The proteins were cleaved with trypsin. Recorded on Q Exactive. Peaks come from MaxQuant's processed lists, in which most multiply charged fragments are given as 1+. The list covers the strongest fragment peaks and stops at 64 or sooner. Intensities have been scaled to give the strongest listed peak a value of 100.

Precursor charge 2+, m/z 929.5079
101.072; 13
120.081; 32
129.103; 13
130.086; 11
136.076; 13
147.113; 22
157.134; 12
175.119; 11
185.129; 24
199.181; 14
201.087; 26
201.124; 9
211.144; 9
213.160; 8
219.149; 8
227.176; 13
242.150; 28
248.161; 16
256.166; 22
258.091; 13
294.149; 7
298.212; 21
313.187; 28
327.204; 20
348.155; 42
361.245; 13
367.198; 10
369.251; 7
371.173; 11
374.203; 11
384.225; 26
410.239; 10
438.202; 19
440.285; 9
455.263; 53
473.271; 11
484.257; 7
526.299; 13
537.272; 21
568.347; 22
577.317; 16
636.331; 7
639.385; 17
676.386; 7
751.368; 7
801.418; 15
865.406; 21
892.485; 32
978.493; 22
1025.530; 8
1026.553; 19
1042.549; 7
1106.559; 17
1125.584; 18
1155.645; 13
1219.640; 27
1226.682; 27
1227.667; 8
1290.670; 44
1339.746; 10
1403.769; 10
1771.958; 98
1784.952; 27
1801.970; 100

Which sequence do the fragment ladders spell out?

Precursor m/z 929.5079 at 2+ works out to 1857.001 Da neutral mass.

The y series is read from the C-terminus and starts from water plus a proton (19.018):
y1 147.113: +128.095 = K
y2 294.149: +147.036 = M(+15.99)
y4 438.202: +144.053 = maybe G + S; order not shown
y5 537.272: +99.070 = V
y6 636.331: +99.059 = V
y7 751.368: +115.037 = D
y8 865.406: +114.038 = N
y9 978.493: +113.087 = L/I
y10 1106.559: +128.066 = Q
y11 1219.640: +113.081 = L/I
y12 1290.670: +71.030 = A
y13 1403.769: +113.099 = L/I
From the final y ion to the whole peptide (MH+): 454.24 = a gap (residues unknown)

The b-ion series, read from the N-terminus, with a start of 1.007 (one proton):
b(n) 256.166: +255.159 = maybe R + V; order not shown
b(n) 384.225: +128.059 = Q
b(n) 455.263: +71.038 = A
b(n) 568.347: +113.084 = L/I
b(n) 639.385: +71.038 = A

Partial sequence: (255.159 Da)QALALQLNDVV(144.053 Da)M(ox)K. I and L are not distinguished.

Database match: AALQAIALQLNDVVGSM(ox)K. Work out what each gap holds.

255.159 Da is AAL, whose residues add up to 255.158.
144.053 Da is GS, whose residues add up to 144.053.
The peptide's calculated mass is 1857.003 Da.

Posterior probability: 0.99
Peak assignments: 101.072 = imm Q, 129.103 = y1-H2O, 130.086 = y1-NH3, 147.113 = y1, 256.166 = b3, 294.149 = y2, 298.212 = int. IAL, 313.187 = int. ALQ, 367.198 = b4-NH3, 369.251 = int. AIAL, 374.203 = y4-CH4SO, 384.225 = b4, 438.202 = y4, 455.263 = b5, 473.271 = y5-CH4SO, 537.272 = y5, 568.347 = b6, 636.331 = y6, 639.385 = b7, 751.368 = y7, 865.406 = y8, 978.493 = y9, 1042.549 = y10-CH4SO, 1106.559 = y10, 1155.645 = y11-CH4SO, 1219.640 = y11, 1226.682 = y12-CH4SO, 1290.670 = y12, 1403.769 = y13